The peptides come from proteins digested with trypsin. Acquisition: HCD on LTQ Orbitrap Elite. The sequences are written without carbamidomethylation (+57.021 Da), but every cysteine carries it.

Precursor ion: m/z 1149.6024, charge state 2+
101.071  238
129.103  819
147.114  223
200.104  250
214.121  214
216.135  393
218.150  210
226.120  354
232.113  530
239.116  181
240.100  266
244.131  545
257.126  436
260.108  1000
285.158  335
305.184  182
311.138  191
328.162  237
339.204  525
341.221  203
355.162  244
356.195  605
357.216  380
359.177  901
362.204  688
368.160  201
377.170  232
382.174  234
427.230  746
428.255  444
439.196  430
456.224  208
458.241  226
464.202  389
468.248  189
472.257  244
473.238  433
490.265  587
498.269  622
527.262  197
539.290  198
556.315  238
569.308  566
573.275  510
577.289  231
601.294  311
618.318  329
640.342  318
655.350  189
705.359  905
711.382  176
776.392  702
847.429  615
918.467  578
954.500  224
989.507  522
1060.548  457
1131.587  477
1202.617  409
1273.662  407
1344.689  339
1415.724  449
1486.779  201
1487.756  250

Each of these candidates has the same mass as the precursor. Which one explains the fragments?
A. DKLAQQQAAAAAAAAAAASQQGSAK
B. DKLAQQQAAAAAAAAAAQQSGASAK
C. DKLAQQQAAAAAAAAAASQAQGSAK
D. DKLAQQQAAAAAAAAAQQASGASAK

Answer: A

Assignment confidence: 99%
Assigned peaks: y1 at 147.114; y2 at 218.150; y3 at 305.184; y4 at 362.204; y5 at 490.265; y6 at 618.318; y7 at 705.359; y8 at 776.392; y9 at 847.429; y10 at 918.467; y11 at 989.507; y12 at 1060.548; y13 at 1131.587; y14 at 1202.617; y15 at 1273.662; y16 at 1344.689; y17 at 1415.724; y18 at 1486.779; b2 at 244.131; b3 at 357.216; b4 at 428.255; b5 at 556.315; b9 at 954.500; b14^2 at 655.350; y1-H2O at 129.103; y5-H2O at 472.257; y5-NH3 at 473.238; y6-NH3 at 601.294; b2-H2O at 226.120; b3-H2O at 339.204; b5-NH3 at 539.290; a2 at 216.135; AQ internal at 200.104; AAA internal at 214.121; QQ internal at 257.126; AAAA internal at 285.158; AQQ internal at 328.162; AQQQ internal at 456.224; imm. Q at 101.071